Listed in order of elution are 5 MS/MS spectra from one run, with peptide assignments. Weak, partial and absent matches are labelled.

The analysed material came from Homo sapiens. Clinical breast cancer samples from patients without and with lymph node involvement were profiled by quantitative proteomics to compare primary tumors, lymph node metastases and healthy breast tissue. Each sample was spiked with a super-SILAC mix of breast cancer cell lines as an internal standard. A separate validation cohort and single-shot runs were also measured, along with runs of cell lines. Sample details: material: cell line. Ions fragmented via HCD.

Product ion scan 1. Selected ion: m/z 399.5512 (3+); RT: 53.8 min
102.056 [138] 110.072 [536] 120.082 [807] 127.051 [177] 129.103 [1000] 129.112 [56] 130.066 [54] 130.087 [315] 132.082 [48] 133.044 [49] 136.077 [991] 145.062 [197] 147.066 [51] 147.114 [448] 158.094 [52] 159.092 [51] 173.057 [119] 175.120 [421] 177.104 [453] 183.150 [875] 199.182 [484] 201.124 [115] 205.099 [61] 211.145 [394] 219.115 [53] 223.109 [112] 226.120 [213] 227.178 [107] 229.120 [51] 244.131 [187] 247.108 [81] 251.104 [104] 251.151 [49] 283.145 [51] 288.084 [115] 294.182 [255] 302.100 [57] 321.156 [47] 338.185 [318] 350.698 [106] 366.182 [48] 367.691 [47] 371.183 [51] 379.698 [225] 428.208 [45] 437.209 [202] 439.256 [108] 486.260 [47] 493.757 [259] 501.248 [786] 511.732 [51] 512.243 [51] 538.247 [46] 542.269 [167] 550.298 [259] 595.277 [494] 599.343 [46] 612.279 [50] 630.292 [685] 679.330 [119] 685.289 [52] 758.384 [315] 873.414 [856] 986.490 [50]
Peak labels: y1 175.12, y2 338.19, y3 501.25, y4 630.29, y5 758.38, y5 2+ 379.70, y6 873.41, y6 2+ 437.21, y7 986.49, y7 2+ 493.76, y8 2+ 550.30, b2 211.15, b4 439.26, y1-NH3 158.09, y2-NH3 321.16, y4-H2O 612.28, y5-NH3 2+ 371.18, y6-H2O 2+ 428.21, a2 183.15, int LI-CO 199.18, int ID-CO 201.12, int LI 227.18, int ID 229.12, int DK 244.13, int IDKE 486.26, immonium E 102.06, immonium Y 136.08
Candidate sequences: {"PLIDKEYYR": "confident"}
Elemental formula: C56H85N13O16; Share of listed intensity explained: 55%

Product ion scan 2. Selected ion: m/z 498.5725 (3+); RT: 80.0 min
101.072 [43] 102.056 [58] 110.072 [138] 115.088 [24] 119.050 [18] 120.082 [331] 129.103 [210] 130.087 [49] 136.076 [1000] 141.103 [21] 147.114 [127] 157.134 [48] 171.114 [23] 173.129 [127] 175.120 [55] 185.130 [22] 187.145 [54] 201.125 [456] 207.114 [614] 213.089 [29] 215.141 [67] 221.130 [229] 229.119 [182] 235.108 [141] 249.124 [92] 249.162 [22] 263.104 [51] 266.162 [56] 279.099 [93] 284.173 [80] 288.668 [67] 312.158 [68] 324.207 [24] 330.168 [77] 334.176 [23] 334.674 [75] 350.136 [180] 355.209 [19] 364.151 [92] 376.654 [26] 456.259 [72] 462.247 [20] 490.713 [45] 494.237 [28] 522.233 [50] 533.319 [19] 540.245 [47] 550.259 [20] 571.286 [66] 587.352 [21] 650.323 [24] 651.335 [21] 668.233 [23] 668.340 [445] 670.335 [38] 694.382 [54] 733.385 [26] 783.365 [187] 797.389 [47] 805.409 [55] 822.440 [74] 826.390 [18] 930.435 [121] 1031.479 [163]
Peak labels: y1 147.11, y2 284.17, y3 355.21, y4 456.26, y5 571.29, y6 668.34, y6 2+ 334.67, y7 783.37, y8 930.44, y9 1031.48, b2 235.11, b3 350.14, y1-H2O 129.10, y1-NH3 130.09, y2-H2O 266.16, y6-H2O 650.32, a2 207.11, int IT-CO 187.15, int DI-CO 201.13, int DP 213.09, int IT 215.14, int TF-CO 221.13, int DI 229.12, int TF 249.12, int FD 263.10, int YD 279.10, int DIT-H2O 312.16, int DIT 330.17, int TFD 364.15, int PDTAH 522.23, immonium H 110.07, immonium F 120.08, immonium Y 136.08
Candidate sequences: {"AYDITFDPDTAHK": "confident"}
Elemental formula: C67H96N16O23; Share of listed intensity explained: 83%

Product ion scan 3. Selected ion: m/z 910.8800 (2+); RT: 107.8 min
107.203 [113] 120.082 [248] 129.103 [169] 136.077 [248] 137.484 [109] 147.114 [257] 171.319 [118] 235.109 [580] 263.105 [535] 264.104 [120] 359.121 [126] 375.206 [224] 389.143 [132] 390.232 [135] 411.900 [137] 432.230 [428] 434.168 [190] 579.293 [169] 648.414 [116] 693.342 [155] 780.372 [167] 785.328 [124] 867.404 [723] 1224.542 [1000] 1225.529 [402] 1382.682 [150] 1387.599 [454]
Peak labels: y1 147.11, y3 375.21, y4 432.23, y5 579.29, y6 693.34, y7 780.37, y8 867.40, y11 1224.54, y12 1387.60, b2 263.11, b4 434.17, y1-H2O 129.10, a2 235.11, immonium F 120.08, immonium Y 136.08
Candidate sequences: {"DFGNYN(+0.98)NQSSNFGPMK": "possible", "DFGNYNN(+0.98)QSSNFGPMK": "unlikely", "DFGNYNNQ(+0.98)SSNFGPMK": "unlikely"}
Positional isomers that this scan does not fully resolve.

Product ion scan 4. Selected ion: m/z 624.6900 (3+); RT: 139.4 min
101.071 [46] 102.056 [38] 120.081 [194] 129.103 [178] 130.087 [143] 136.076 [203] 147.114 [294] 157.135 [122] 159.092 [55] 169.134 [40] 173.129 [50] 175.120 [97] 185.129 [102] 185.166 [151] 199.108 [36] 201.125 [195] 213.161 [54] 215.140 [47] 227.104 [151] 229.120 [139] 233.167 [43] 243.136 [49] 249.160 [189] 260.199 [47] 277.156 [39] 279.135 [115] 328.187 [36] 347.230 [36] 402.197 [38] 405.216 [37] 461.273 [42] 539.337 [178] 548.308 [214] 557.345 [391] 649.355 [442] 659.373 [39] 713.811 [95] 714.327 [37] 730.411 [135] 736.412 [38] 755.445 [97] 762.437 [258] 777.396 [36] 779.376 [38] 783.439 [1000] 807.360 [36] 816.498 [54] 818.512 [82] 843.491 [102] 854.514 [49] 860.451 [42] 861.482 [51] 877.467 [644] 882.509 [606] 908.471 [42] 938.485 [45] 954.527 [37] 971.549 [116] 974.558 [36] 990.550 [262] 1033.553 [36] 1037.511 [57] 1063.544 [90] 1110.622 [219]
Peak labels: y1 147.11, y2 260.20, y3 347.23, y4 461.27, y5 548.31, y6 649.36, y7 762.44, y8 877.47, y9 990.55, b5 557.35, b7 783.44, b8 882.51, b10 1110.62, y1-H2O 129.10, y1-NH3 130.09, b5-H2O 539.34, a7 755.45, a8 854.51, int LS-CO 173.13, int VL-CO 185.17, int PE-CO 199.11, int LS 201.13, int VL 213.16, int LT 215.14, int PE 227.10, int EV 229.12, int VLD 328.19, int SNSL 402.20, immonium E 102.06
Candidate sequences: {"RLSLSPEVLDLTSNSLK": "confident"}
Elemental formula: C81H142N22O28; Share of listed intensity explained: 70%

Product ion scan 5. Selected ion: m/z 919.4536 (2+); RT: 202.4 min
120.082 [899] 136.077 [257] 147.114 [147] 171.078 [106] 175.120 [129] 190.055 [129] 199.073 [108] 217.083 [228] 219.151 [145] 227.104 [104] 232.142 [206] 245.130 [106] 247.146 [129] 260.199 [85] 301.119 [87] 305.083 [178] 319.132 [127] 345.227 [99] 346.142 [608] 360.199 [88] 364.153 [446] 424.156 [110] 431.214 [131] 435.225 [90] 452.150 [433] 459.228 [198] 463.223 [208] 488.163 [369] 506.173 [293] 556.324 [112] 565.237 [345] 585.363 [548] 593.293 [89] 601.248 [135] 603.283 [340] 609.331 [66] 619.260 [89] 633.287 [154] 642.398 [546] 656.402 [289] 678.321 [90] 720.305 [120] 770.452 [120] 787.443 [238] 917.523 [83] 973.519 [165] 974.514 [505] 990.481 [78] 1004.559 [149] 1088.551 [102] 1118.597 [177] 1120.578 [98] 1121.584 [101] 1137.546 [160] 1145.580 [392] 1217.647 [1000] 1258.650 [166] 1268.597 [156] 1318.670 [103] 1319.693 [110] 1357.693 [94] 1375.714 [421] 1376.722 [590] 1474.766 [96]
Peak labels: y9 1120.58, y11 1318.67, y13 1474.77, b2 217.08, b3 364.15, b4 463.22, y12-H2O 1357.69, b2-H2O 199.07, b3-H2O 346.14, b6-H2O 603.28, a4 435.23, int PFW 431.21, int PFWMA 633.29, immonium F 120.08, y9 M+1 1121.58
Candidate sequences: {"N(+0.98)TFVGTPFWMAPEVIQ": "probable"}
Elemental formula: C87H124N18O24S; Share of listed intensity explained: 26%